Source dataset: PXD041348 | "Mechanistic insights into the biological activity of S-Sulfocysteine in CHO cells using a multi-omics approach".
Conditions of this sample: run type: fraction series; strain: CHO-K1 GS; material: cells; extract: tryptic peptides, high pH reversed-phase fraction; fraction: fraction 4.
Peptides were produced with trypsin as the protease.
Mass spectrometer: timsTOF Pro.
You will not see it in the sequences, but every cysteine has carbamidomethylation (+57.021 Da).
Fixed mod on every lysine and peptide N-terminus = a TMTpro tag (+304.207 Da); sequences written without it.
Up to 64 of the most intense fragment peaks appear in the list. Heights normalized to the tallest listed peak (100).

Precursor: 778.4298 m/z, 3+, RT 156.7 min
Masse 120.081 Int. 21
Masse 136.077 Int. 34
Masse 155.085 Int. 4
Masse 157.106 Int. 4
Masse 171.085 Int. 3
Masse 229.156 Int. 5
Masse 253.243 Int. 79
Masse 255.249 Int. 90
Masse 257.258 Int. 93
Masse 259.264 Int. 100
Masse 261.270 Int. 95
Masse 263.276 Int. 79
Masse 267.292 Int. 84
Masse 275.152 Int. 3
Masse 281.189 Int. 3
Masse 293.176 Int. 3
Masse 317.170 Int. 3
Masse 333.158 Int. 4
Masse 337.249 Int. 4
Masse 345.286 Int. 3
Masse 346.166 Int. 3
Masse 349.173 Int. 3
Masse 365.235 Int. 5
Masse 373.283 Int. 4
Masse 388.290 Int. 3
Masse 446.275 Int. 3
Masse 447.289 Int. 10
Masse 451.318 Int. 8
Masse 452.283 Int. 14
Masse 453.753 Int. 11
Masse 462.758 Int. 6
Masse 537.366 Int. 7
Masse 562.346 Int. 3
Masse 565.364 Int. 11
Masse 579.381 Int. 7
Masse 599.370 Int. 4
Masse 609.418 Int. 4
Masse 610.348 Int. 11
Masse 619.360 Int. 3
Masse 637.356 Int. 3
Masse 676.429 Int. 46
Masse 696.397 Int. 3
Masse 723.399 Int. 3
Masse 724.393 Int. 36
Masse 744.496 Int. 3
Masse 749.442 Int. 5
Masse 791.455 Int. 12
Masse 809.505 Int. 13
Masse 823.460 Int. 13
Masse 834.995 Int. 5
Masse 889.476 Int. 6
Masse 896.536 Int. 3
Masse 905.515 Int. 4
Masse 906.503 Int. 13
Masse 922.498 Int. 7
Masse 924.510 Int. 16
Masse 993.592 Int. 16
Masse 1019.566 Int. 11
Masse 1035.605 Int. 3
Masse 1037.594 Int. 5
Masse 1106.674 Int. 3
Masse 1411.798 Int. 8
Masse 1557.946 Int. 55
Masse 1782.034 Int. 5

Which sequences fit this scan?
AAYNVTLLNFMDPQK 99%

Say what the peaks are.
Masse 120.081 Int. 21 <immonium F>
Masse 136.077 Int. 34 <immonium Y>
Masse 155.085 Int. 4 <n/a>
Masse 157.106 Int. 4 <n/a>
Masse 171.085 Int. 3 <n/a>
Masse 229.156 Int. 5 <n/a>
Masse 253.243 Int. 79 <n/a>
Masse 255.249 Int. 90 <n/a>
Masse 257.258 Int. 93 <n/a>
Masse 259.264 Int. 100 <n/a>
Masse 261.270 Int. 95 <n/a>
Masse 263.276 Int. 79 <n/a>
Masse 267.292 Int. 84 <n/a>
Masse 275.152 Int. 3 <n/a>
Masse 281.189 Int. 3 <n/a>
Masse 293.176 Int. 3 <n/a>
Masse 317.170 Int. 3 <n/a>
Masse 333.158 Int. 4 <n/a>
Masse 337.249 Int. 4 <n/a>
Masse 345.286 Int. 3 <n/a>
Masse 346.166 Int. 3 <n/a>
Masse 349.173 Int. 3 <n/a>
Masse 365.235 Int. 5 <n/a>
Masse 373.283 Int. 4 <n/a>
Masse 388.290 Int. 3 <n/a>
Masse 446.275 Int. 3 <n/a>
Masse 447.289 Int. 10 <b2>
Masse 451.318 Int. 8 <y1>
Masse 452.283 Int. 14 <n/a>
Masse 453.753 Int. 11 <n/a>
Masse 462.758 Int. 6 <n/a>
Masse 537.366 Int. 7 <n/a>
Masse 562.346 Int. 3 <y2-17>
Masse 565.364 Int. 11 <n/a>
Masse 579.381 Int. 7 <y2>
Masse 599.370 Int. 4 <n/a>
Masse 609.418 Int. 4 <n/a>
Masse 610.348 Int. 11 <b3>
Masse 619.360 Int. 3 <n/a>
Masse 637.356 Int. 3 <n/a>
Masse 676.429 Int. 46 <y3>
Masse 696.397 Int. 3 <a4>
Masse 723.399 Int. 3 <n/a>
Masse 724.393 Int. 36 <b4>
Masse 744.496 Int. 3 <n/a>
Masse 749.442 Int. 5 <n/a>
Masse 791.455 Int. 12 <y4>
Masse 809.505 Int. 13 <n/a>
Masse 823.460 Int. 13 <b5>
Masse 834.995 Int. 5 <n/a>
Masse 889.476 Int. 6 <n/a>
Masse 896.536 Int. 3 <n/a>
Masse 905.515 Int. 4 <n/a>
Masse 906.503 Int. 13 <b6-18>
Masse 922.498 Int. 7 <y5>
Masse 924.510 Int. 16 <b6>
Masse 993.592 Int. 16 <n/a>
Masse 1019.566 Int. 11 <n/a>
Masse 1035.605 Int. 3 <n/a>
Masse 1037.594 Int. 5 <b7>
Masse 1106.674 Int. 3 <n/a>
Masse 1411.798 Int. 8 <b10>
Masse 1557.946 Int. 55 <n/a>
Masse 1782.034 Int. 5 <n/a>

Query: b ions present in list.
b2, b3, b4, b5, b6, b7 and b10.